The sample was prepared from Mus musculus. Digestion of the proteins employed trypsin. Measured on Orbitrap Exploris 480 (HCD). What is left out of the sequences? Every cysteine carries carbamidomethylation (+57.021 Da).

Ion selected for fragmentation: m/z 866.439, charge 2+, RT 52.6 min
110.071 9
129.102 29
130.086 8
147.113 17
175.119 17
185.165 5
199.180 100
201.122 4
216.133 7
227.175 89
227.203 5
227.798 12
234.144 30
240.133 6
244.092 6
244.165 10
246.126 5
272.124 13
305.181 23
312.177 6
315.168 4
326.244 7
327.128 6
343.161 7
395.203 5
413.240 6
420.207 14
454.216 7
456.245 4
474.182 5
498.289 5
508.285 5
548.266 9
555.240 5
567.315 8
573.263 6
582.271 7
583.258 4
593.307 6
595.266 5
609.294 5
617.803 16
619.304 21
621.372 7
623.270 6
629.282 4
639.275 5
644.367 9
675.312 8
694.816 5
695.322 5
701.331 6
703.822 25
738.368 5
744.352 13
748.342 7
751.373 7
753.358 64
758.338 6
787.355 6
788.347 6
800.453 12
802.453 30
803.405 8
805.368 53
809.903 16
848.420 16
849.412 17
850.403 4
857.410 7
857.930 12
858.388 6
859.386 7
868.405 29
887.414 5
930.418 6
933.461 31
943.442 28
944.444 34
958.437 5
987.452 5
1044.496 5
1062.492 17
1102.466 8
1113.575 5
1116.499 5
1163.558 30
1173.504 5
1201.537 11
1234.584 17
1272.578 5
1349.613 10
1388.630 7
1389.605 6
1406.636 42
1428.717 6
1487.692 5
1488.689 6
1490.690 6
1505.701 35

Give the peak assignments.
199.180 is a2 | 227.175 is b2 | 753.358 is y15(2+) | 805.368 is y8 | 1406.636 is y14 | 1505.701 is y15 | 933.461 is y9 | 234.144 is y2 | 1163.558 is y11 | 129.102 is y1-18 | 703.822 is y14(2+) | 305.181 is y3 | 619.304 is y6 | 147.113 is y1 | 1234.584 is y12 | 1062.492 is y10 | 809.903 is y16(2+) | 617.803 is y12(2+) | 420.207 is y4 | 744.352 is y15-18(2+) | 272.124 is internal-VGD | 857.930 is precursor-17(2+) | 1349.613 is y13 | 548.266 is y5 | 130.086 is y1-17 | 675.312 is y13(2+) | 1388.630 is y14-18 | 343.161 is internal-VGDA | 216.133 is y2-18 | 582.271 is y11(2+) | 748.342 is y7 | 326.244 is b3 | 244.092 is internal-QD | 787.355 is y8-18 | 1488.689 is y15-17 | 1389.605 is y14-17 | 788.347 is y8-17 | 1113.575 is b11 | 695.322 is y14-18(2+) isotope | 694.816 is y14-18(2+) | 498.289 is b5 | 1487.692 is y15-18 | 1044.496 is y10-18 | 315.168 is internal-EKG

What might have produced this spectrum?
{"IIVGDATEKGEAQDASK": "99%"}

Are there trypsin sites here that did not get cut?
Missed sites: 1, after K9.